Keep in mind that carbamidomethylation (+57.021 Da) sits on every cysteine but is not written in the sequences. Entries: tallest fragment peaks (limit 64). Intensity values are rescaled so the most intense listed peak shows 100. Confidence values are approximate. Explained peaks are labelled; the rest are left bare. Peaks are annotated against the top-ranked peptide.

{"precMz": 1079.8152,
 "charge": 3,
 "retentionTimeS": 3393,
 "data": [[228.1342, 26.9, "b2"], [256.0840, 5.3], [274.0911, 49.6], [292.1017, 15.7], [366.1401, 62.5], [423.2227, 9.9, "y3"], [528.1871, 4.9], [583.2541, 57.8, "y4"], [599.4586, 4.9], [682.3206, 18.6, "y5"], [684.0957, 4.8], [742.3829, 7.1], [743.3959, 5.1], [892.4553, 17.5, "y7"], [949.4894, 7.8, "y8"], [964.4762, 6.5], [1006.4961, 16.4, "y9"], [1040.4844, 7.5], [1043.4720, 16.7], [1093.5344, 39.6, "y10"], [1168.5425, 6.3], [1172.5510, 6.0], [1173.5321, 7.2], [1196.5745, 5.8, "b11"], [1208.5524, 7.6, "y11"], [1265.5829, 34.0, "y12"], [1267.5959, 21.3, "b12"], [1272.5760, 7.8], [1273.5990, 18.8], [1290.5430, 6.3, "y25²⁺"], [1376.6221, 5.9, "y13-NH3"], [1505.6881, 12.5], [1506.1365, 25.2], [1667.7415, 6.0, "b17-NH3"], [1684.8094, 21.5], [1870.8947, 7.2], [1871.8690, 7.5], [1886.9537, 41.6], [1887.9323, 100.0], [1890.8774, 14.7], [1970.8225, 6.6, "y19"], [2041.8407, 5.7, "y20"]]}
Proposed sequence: VQSTELCAGHLAGGTDSCQGDSGGPLVCFEK (0.90)
Chemical formula: C132H209N39O50S3 | Theoretical neutral mass: 3236.4173 Da | Precursor mass error: +2.0 ppm | Matched intensity: 39% | Backbone bonds with an ion: 13 of 30 | Protein match: Plasminogen (PLG, P00747) | Stretches of unproven order: V1-Q2, S3-L6, C7-L11, G13-Q19, P25-L26, F29-K31

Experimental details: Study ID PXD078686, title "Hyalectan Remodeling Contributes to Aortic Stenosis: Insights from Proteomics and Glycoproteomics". organism=Homo sapiens. The protease here was trypsin. Measured on Q Exactive HF (HCD).